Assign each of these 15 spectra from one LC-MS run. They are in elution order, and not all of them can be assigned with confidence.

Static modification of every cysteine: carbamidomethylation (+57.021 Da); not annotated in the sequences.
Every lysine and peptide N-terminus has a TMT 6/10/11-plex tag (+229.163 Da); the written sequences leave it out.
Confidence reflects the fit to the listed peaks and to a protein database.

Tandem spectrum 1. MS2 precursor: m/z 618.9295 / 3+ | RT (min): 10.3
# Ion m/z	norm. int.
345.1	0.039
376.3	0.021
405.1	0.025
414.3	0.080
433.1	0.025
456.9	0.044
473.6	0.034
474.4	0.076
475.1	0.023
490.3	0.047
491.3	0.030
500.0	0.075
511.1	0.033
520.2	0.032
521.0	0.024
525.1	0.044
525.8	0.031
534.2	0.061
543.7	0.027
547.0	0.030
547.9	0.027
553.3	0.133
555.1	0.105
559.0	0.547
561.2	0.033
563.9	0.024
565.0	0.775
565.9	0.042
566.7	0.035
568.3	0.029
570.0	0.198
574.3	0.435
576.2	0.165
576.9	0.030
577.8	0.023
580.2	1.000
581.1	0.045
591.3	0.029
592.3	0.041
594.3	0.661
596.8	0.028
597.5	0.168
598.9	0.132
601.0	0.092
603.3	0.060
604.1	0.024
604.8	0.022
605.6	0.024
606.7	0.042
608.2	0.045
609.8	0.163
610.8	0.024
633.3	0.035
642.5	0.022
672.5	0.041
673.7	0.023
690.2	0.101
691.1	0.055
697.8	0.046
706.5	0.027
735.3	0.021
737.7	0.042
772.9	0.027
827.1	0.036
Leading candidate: HMSS(ph)M(ox)EHSEEGLR (50%); else HM(ox)SS(ph)MEHSEEGLR (20%); else HM(ox)S(ph)SMEHSEEGLR (15%)
Source protein: BCAS3 microtubule associated cell migration factor (Bcas3, Q8CCN5)
Position in protein: 847-859
Observed mass: 1853.767 Da
Peak assignments (first sequence): y3+ = 345.1, y4+ = 474.4, y5+ = 603.3, y6+ = 690.2, b7-H3PO4++ = 534.2, b7-H2O++ = 574.3, b9-H3PO4++ = 642.5, b12-H2O+++ = 555.1, y5+ 13C = 604.1, y6+ 13C = 691.1

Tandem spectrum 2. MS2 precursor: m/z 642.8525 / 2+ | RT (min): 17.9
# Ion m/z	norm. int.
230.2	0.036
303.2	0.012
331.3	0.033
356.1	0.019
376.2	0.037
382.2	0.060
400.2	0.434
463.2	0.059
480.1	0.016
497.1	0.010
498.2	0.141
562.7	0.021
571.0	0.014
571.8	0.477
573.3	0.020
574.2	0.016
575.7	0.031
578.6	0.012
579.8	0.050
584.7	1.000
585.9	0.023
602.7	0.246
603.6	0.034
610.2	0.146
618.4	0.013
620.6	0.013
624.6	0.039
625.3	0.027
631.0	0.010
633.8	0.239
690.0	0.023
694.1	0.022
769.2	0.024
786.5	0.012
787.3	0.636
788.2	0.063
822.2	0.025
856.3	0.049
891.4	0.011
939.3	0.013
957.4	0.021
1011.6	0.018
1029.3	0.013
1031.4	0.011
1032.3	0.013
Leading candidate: TS(ph)PVQSK (99%)
Mass error: +1.0 ppm
Explained intensity: 42%
Source protein: Growth arrest-specific protein 2 (Gas2, P11862)
Position in protein: 282-288
Observed mass: 1283.690 Da
Peak assignments: y1+ = 376.2, y2+ = 463.2, y5+ = 787.3, b1+ = 331.3, b2+ = 498.2, b4+ = 694.1, b5+ = 822.2, y5-H2O+ = 769.2, y6-H3PO4+ = 856.3, b2-H3PO4+ = 400.2, b3-H3PO4+ = 497.1, prec-H2O++ = 633.8, y5+ 13C = 788.2

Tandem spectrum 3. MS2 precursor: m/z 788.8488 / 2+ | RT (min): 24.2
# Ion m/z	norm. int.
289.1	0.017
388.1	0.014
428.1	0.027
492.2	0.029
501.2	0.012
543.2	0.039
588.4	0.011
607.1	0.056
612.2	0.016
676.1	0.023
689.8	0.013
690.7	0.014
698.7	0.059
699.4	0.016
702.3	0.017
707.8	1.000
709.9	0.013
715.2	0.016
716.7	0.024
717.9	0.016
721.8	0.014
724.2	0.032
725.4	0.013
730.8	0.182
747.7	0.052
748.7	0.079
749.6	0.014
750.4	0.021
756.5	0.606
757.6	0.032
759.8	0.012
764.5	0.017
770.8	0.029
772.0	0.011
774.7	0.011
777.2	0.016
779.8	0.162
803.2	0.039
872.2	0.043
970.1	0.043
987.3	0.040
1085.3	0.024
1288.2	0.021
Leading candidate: M(ox)DDS(ph)TNSLVGGR (90%); else M(ox)DDST(ph)NSLVGGR (5%)
Mass error: +1.7 ppm
Explained intensity: 19%
Source protein: Starch-binding domain-containing protein 1 (Stbd1, Q8C7E7)
Position in protein: 217-228
Observed mass: 1575.683 Da
Peak assignments (first sequence): y4+ = 388.1, y8+ = 803.2, y9+ = 970.1, y10+ = 1085.3, y10++ = 543.2, b2+ = 492.2, b3+ = 607.1, b9+ = 1288.2, y9-H3PO4+ = 872.2, y10-H3PO4+ = 987.3, b4-H3PO4+ = 676.1, b5-H3PO4+ = 777.2, prec-H2O++ = 779.8

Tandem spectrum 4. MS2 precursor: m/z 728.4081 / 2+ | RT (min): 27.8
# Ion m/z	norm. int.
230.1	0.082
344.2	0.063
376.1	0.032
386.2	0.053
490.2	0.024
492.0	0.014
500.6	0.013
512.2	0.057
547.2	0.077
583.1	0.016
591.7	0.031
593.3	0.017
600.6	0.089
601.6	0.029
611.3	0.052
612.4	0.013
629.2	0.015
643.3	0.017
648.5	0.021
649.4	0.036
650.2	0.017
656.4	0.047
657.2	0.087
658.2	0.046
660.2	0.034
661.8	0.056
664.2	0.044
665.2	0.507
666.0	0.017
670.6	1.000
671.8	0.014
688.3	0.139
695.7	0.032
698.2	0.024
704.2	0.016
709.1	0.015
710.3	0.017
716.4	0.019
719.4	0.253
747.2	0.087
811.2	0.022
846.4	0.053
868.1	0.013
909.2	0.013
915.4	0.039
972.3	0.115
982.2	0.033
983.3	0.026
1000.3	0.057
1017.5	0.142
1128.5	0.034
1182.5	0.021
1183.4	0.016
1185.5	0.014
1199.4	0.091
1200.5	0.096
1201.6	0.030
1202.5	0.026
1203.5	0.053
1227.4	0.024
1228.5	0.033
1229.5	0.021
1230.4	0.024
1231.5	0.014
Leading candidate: RGS(ph)VSLGNK (98%)
Mass error: +0.3 ppm
Explained intensity: 24%
Source protein: Sorbitol dehydrogenase (Sord, Q64442)
Position in protein: 167-175
Observed mass: 1454.802 Da
Peak assignments: y1+ = 376.1, y2+ = 490.2, y3+ = 547.2, y4+ = 660.2, y5+ = 747.2, y6+ = 846.4, b1+ = 386.2, y7-H3PO4+ = 915.4, y8-H3PO4+ = 972.3, b3-H3PO4+ = 512.2, b4-H3PO4+ = 611.3, b5-H3PO4+ = 698.2, b6-H3PO4+ = 811.2, b8-H3PO4+ = 982.2, prec-H2O++ = 719.4, b4-H3PO4+ 13C = 612.4, b8-H3PO4+ 13C = 983.3

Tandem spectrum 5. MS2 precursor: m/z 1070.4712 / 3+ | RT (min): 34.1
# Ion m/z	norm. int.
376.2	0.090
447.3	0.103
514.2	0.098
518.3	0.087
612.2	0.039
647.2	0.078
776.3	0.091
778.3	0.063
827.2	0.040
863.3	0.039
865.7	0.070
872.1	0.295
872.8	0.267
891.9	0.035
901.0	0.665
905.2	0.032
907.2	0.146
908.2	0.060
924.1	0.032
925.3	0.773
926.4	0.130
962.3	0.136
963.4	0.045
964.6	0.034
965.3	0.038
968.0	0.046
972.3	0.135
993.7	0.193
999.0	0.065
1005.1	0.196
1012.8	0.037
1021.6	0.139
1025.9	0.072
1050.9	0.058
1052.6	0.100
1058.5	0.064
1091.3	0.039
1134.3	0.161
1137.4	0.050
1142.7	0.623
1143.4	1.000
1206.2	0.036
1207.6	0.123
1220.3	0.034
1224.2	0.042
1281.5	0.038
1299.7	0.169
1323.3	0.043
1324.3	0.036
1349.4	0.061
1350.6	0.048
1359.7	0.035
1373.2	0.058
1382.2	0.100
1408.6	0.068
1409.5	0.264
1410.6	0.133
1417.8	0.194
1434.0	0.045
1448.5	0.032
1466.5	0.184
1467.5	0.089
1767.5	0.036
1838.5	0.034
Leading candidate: NST(ph)PSEPDSGQGPPAEEEEGEEEAAK (55%); else NS(ph)TPSEPDSGQGPPAEEEEGEEEAAK (40%)
Source protein: Hepatoma-derived growth factor (Hdgf, P51859)
Position in protein: 198-223
Observed mass: 3208.392 Da
Peak assignments (first sequence): y1+ = 376.2, y2+ = 447.3, y3+ = 518.3, y4+ = 647.2, y5+ = 776.3, y7+ = 962.3, y8+ = 1091.3, y10+ = 1349.4, y14++ = 872.1, y15++ = 901.0, y17++ = 993.7, y20++ = 1143.4, y21++ = 1207.6, y23++ = 1299.7, y25++ = 1434.0, b3+ = 612.2, b6+ = 925.3, b8+ = 1137.4, b10+ = 1281.5, b11+ = 1409.5, b12+ = 1466.5, b24++ = 1382.2, b25++ = 1417.8, y14-H2O++ = 863.3, y15-H2O++ = 891.9, b3-H3PO4+ = 514.2, b6-H3PO4+ = 827.2, b12-H2O+ = 1448.5, b18-H2O++ = 1050.9, b25-H2O++ = 1408.6, y20-NH3++ or y20-H2O++ = 1134.3, b6+ 13C = 926.4, y7+ 13C = 963.4, y10+ 13C = 1350.6, b11+ 13C = 1410.6, b12+ 13C = 1467.5

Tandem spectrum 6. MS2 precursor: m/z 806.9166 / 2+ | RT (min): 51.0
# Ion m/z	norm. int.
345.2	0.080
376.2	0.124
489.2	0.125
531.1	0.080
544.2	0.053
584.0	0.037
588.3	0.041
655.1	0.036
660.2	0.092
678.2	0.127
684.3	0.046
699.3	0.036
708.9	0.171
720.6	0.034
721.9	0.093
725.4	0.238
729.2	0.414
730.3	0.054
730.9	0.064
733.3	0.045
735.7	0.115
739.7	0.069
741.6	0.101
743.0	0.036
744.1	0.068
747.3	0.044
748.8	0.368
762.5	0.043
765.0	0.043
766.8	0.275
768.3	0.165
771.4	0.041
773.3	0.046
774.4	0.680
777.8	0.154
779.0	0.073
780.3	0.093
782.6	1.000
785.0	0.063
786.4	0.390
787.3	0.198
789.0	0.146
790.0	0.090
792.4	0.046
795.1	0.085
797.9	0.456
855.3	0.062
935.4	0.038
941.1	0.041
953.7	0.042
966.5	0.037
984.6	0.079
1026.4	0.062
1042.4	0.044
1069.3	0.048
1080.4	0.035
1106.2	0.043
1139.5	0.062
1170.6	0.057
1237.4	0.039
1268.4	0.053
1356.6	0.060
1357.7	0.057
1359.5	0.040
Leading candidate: DGEES(ph)PTVLK (75%); else DGEESPT(ph)VLK (25%)
Source protein: Organic cation/carnitine transporter 2 (Slc22a5, Q9Z0E8)
Position in protein: 544-553
Observed mass: 1611.819 Da
Peak assignments (first sequence): y1+ = 376.2, y2+ = 489.2, y3+ = 588.3, y5+ = 786.4, y9+ = 1268.4, b1+ = 345.2, b3+ = 531.1, b4+ = 660.2, b9+ = 1237.4, y5-H2O+ = 768.3, y6-H3PO4+ = 855.3, y6-H2O+ = 935.4, y7-H3PO4+ = 984.6, y9-H3PO4+ = 1170.6, b5-H3PO4+ = 729.2, b8-H3PO4+ = 1026.4, b9-H3PO4+ = 1139.5, prec-H2O++ = 797.9, b5-H3PO4+ 13C = 730.3, y5+ 13C = 787.3

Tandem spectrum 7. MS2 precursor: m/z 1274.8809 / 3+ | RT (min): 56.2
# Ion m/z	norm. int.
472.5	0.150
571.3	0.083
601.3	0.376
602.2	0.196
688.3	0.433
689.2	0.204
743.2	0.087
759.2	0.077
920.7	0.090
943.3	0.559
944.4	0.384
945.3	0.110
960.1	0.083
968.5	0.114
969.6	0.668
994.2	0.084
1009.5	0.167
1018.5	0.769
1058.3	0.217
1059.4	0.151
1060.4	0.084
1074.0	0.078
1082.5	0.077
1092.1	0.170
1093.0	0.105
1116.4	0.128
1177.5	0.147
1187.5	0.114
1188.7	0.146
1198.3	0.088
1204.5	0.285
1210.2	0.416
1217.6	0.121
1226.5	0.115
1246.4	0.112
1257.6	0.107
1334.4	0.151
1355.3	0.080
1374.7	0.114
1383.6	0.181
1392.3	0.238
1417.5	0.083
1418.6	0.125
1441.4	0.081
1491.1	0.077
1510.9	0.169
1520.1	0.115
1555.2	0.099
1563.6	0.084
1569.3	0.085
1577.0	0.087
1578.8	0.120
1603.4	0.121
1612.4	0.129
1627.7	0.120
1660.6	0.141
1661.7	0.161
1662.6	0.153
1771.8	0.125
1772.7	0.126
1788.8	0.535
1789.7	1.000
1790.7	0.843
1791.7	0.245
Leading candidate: ELVGDTGSQEGDNEQPS(ph)GS(ph)ETEEDPSASPQK (40%); else ELVGDTGSQEGDNEQPS(ph)GSET(ph)EEDPSASPQK (35%); else ELVGDTGSQEGDNEQPSGS(ph)ET(ph)EEDPSASPQK (20%)
Source protein: Small integral membrane protein 13 (Smim13, E9Q942)
Position in protein: 43-73
Observed mass: 3821.621 Da
Peak assignments (first sequence): y3+ = 601.3, y4+ = 688.3, y5+ = 759.2, y8+ = 1058.3, y9+ = 1187.5, y15++ = 969.6, y23++ = 1418.6, b3+ = 571.3, b5+ = 743.2, b9+ = 1116.4, b14+ = 1660.6, b15+ = 1788.8, b23-H3PO4++ = 1334.4, y7+ or b16++ = 943.3, y11+ or b12+ = 1417.5, y3+ 13C = 602.2, y4+ 13C = 689.2, y8+ 13C = 1059.4, b14+ 13C = 1661.7

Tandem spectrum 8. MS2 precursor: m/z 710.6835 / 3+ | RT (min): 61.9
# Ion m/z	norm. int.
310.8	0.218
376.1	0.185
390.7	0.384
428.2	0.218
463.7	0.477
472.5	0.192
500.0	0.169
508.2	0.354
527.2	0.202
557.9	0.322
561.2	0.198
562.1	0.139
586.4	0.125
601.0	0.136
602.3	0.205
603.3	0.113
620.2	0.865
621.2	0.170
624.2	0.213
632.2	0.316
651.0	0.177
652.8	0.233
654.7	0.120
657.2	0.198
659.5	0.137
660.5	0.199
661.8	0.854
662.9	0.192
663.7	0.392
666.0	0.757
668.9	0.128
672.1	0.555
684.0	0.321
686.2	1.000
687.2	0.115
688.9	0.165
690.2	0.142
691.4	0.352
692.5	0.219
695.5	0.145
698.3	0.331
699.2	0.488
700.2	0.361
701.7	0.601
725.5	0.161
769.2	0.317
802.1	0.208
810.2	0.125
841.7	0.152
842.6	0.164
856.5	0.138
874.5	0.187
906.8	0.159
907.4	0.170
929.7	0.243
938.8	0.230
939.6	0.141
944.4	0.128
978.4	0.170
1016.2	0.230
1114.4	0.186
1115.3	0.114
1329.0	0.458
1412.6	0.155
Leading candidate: LSMPQSAAVNTT(ph)PPHNR (75%); else LSMPQSAAVNT(ph)TPPHNR (20%)
Source protein: Ral GTPase-activating protein subunit beta (Ralgapb, Q8BQZ4)
Position in protein: 368-384
Observed mass: 2129.029 Da
Peak assignments (first sequence): y5+ = 620.2, y5++ = 310.8, b3+ = 561.2, b7+ = 944.4, b8++ = 508.2, b9+ = 1114.4, b9++ = 557.9, b16++ = 978.4, y5-H2O+ = 602.3, y15-H3PO4++ = 802.1, b6-NH3+ = 856.5, b16-H3PO4++ = 929.7, y5+ 13C = 621.2, b9+ 13C = 1115.3

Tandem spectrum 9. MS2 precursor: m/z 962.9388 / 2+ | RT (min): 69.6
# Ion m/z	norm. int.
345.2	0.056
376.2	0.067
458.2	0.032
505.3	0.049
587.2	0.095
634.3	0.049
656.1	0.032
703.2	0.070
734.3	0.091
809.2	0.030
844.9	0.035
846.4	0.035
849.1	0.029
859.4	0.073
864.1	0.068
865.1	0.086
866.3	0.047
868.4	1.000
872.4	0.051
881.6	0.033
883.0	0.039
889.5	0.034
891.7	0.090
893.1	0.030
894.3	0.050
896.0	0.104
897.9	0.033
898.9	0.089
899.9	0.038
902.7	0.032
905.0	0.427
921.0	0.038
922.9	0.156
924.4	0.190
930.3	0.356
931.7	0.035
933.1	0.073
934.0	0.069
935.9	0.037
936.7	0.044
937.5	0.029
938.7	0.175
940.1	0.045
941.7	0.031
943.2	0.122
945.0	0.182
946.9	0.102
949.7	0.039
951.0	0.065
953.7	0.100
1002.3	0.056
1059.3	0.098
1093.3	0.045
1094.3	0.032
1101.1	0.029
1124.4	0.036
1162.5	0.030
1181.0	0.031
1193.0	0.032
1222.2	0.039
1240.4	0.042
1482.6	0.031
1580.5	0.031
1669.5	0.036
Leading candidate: DLEFCS(ph)TEEEK (75%); else DLEFCST(ph)EEEK (15%)
Observed mass: 1923.863 Da
Peak assignments (first sequence): y1+ = 376.2, y2+ = 505.3, y3+ = 634.3, y10+ = 1580.5, b1+ = 345.2, b2+ = 458.2, b3+ = 587.2, b4+ = 734.3, b5+ = 894.3, y5-H2O+ = 846.4, y7-H3PO4+ = 1093.3, y8-H3PO4+ = 1240.4, y10-H3PO4+ = 1482.6, prec-H2O++ = 953.7, y7-H3PO4+ 13C = 1094.3

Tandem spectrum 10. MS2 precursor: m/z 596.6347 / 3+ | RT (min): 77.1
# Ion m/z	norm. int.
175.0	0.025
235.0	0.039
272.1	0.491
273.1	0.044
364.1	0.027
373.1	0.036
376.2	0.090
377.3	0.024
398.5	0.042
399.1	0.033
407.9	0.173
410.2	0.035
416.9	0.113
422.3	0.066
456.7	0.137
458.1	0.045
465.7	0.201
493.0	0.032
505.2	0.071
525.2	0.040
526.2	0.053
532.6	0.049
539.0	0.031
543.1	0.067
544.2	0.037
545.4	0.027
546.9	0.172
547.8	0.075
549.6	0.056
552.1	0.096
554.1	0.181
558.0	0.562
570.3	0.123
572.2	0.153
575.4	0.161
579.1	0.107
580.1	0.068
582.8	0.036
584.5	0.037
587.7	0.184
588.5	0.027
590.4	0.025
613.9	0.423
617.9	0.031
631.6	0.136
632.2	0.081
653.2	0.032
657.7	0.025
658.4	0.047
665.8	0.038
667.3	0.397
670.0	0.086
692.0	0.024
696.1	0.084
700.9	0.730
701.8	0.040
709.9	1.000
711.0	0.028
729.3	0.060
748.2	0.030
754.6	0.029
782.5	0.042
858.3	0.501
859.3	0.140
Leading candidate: LDSLAEPHGLSS(ph)PR (98%)
Mass error: +0.3 ppm
Explained intensity: 41%
Source protein: Rho guanine nucleotide exchange factor 5 (Arhgef5, E9Q7D5)
Position in protein: 1099-1112
Observed mass: 1786.882 Da
Peak assignments: y1+ = 175.0, y2+ = 272.1, y4+ = 526.2, y6+ = 696.1, y8++ = 465.7, y12++ = 665.8, b2+ = 458.1, b5+ = 729.3, b6+ = 858.3, b8++ = 546.9, b9++ = 575.4, b10++ = 631.6, y8-H2O++ = 456.7, b12-H3PO4++ = 709.9, y7++ or y8-H3PO4++ = 416.9, b6+ 13C = 859.3

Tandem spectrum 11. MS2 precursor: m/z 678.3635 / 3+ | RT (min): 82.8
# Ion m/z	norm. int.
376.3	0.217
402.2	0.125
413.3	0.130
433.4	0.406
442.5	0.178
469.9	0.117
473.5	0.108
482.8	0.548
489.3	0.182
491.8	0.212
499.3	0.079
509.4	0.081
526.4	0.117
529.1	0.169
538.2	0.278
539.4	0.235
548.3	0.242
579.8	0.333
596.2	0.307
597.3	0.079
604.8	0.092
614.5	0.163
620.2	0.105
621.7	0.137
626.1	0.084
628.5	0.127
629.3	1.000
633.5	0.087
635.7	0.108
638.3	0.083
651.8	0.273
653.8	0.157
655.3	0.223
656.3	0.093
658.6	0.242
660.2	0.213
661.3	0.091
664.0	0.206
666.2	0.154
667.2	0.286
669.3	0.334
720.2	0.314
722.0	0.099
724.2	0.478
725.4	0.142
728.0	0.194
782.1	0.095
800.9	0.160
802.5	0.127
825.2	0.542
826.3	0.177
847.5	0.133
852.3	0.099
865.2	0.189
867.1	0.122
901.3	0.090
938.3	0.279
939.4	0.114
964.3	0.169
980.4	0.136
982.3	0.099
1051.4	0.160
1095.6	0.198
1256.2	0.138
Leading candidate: S(ph)VTGQTVLITGAGHGIGR (50%); else SVT(ph)GQTVLITGAGHGIGR (50%)
Source protein: 17-beta-hydroxysteroid dehydrogenase 13 (Hsd17b13, Q8VCR2)
Position in protein: 33-50
Observed mass: 2032.069 Da
Peak assignments (first sequence): y4+ = 402.2, y6+ = 596.2, y7+ = 667.2, y8+ = 724.2, y9+ = 825.2, y9++ = 413.3, y10+ = 938.3, y10++ = 469.9, y11+ = 1051.4, y11++ = 526.4, b5+ = 782.1, b7+ = 982.3, b8+ = 1095.6, b9++ = 604.8, b10++ = 655.3, b16++ = 901.3, b6-H2O+ = 865.2, b7-H2O+ = 964.3, b16-H3PO4++ = 852.3, y13++ or a4+ = 626.1, y8+ 13C = 725.4, y9+ 13C = 826.3, y10+ 13C = 939.4

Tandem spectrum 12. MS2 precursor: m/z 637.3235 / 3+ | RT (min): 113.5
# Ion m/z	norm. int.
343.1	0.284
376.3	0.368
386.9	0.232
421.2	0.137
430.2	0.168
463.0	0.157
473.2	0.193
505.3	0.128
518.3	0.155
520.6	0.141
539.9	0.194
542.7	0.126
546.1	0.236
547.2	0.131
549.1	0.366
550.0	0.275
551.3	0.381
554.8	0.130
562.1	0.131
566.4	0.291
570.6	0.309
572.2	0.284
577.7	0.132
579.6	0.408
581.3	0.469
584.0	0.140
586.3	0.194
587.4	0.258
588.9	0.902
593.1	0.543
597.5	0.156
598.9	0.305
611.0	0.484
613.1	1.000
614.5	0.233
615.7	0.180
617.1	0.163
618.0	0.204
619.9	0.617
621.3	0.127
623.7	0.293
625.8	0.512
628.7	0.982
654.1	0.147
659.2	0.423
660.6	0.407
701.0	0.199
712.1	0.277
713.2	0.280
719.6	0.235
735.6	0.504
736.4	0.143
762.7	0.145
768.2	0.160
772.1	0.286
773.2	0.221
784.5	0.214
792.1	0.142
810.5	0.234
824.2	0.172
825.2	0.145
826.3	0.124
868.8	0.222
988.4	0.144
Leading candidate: NMALLSQLYHS(ph)PAR (95%)
Mass error: +0.1 ppm
Explained intensity: 14%
Source protein: ELAV-like protein 1 (Elavl1, P70372)
Position in protein: 192-205
Observed mass: 1908.949 Da
Peak assignments: y3+ = 343.1, b3+ = 546.1, b4+ = 659.2, b8++ = 551.3, b10++ = 701.0, y5-H3PO4+ = 549.1, b11-H3PO4++ = 735.6, a3+ = 518.3

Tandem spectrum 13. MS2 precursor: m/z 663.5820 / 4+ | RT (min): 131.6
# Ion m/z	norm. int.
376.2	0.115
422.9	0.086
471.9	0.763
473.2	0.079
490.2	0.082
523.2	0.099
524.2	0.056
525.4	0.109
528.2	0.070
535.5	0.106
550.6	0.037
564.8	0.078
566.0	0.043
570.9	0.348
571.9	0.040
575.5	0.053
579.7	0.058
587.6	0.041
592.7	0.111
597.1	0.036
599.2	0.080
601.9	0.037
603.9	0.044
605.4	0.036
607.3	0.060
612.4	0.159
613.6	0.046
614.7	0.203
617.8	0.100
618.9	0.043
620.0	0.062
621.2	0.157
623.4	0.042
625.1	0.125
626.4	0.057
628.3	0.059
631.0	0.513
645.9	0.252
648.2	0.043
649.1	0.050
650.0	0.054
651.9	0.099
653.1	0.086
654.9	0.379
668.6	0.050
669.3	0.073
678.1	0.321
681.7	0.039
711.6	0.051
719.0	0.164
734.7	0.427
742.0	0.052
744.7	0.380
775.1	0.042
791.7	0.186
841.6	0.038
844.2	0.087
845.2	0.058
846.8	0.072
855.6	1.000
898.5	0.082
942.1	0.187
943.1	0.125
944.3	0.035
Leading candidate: QGAIYHGLATLLNQPS(ph)PM(ox)MQR (55%); else QGAIYHGLATLLNQPS(ph)PMM(ox)QR (45%)
Source protein: Afadin (Afdn, Q9QZQ1)
Position in protein: 1092-1112
Observed mass: 2650.299 Da
Peak assignments (first sequence): y7+ = 942.1, y7++ = 471.9, y9++ = 592.7, y16+++ = 631.0, b8++ = 535.5, b9++ = 570.9, b10++ = 621.2, b12++ = 734.7, b14++ = 855.6, y7-H3PO4++ = 422.9, b10-H2O++ = 612.4, b11++ or y5+ = 678.1, b13++ or y13++ = 791.7, y7+ 13C = 943.1

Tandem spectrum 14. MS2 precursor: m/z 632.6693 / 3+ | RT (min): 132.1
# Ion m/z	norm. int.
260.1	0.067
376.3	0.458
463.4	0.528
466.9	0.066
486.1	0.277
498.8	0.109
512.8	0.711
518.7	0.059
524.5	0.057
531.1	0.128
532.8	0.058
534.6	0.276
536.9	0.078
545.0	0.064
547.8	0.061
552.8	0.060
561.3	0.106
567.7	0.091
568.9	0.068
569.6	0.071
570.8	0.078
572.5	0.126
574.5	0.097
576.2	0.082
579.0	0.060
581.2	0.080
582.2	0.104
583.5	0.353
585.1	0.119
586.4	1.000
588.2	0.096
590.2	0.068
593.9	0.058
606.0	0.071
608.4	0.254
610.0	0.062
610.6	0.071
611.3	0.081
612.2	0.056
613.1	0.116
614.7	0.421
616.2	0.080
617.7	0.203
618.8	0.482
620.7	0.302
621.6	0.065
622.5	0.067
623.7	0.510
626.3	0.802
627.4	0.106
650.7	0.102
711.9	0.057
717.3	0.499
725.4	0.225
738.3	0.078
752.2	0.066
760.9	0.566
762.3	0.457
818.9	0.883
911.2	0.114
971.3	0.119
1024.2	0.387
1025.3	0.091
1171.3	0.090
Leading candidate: VS(ph)VDSNLFVYSK (70%); else VSVDS(ph)NLFVYSK (25%)
Source protein: DmX-like protein 2 (Dmxl2, Q8BPN8)
Position in protein: 1140-1151
Observed mass: 1894.986 Da
Peak assignments (first sequence): y1+ = 376.3, y2+ = 463.4, y3+ = 626.3, y4+ = 725.4, y8++ = 593.9, b6+ = 911.2, b7+ = 1024.2, b7++ = 512.8, b8+ = 1171.3, b8++ = 586.4, b10++ = 717.3, b11++ = 760.9, y3-H2O+ = 608.4, b11-H3PO4++ = 711.9, y3+ 13C = 627.4, b7+ 13C = 1025.3

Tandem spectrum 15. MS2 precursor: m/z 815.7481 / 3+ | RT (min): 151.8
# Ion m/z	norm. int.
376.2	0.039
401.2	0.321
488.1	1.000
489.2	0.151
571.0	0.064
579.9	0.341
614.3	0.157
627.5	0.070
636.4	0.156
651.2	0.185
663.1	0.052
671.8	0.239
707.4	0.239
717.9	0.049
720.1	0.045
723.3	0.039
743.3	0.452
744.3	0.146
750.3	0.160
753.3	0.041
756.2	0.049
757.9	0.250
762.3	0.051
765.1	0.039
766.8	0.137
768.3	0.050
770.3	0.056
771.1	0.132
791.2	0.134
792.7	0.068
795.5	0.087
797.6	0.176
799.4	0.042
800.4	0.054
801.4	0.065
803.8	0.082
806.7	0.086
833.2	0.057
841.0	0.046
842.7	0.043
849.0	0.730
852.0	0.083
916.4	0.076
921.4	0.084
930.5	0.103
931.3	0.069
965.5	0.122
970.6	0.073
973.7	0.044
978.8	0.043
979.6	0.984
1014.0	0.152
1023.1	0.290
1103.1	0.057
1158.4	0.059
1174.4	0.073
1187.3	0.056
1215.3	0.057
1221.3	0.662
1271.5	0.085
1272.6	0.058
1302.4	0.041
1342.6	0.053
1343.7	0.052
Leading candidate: VSVVEPGNFIAATS(ph)LYSPER (95%)
Mass error: +1.4 ppm
Explained intensity: 69%
Source protein: D-beta-hydroxybutyrate dehydrogenase, mitochondrial (Bdh1, Q80XN0)
Position in protein: 233-252
Observed mass: 2444.222 Da
Peak assignments: y3+ = 401.2, y4+ = 488.1, y5+ = 651.2, y7+ = 931.3, y10+ = 1174.4, y12++ = 717.9, y14++ = 803.8, y15++ = 852.0, y16++ = 916.4, b4+ = 614.3, b5+ = 743.3, b9+ = 1158.4, b9++ = 579.9, b10+ = 1271.5, b10++ = 636.4, b11+ = 1342.6, b11++ = 671.8, b12++ = 707.4, b13++ = 757.9, b16++ = 979.6, b17++ = 1023.1, y7-H3PO4+ = 833.2, b15-H3PO4++ = 849.0, b16-H3PO4++ = 930.5, b17-H2O++ = 1014.0, y4+ 13C = 489.2, b5+ 13C = 744.3, b10+ 13C = 1272.6, b11+ 13C = 1343.7

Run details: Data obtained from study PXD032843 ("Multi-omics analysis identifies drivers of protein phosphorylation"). Material from Mus musculus was analysed. The sample: strain: Collaborative Cross strains (mixed in multiplex); material: liver; treatment: fasted 6 hours; extract: Fe-NTA phosphopeptide enrichment; multiplexed samples: male and female mice of 58 Collaborative Cross strains plus pooled reference. For digestion, trypsin was used. Fragmentation used: CID. MS2 resolution: low (0.5 m/z tolerance).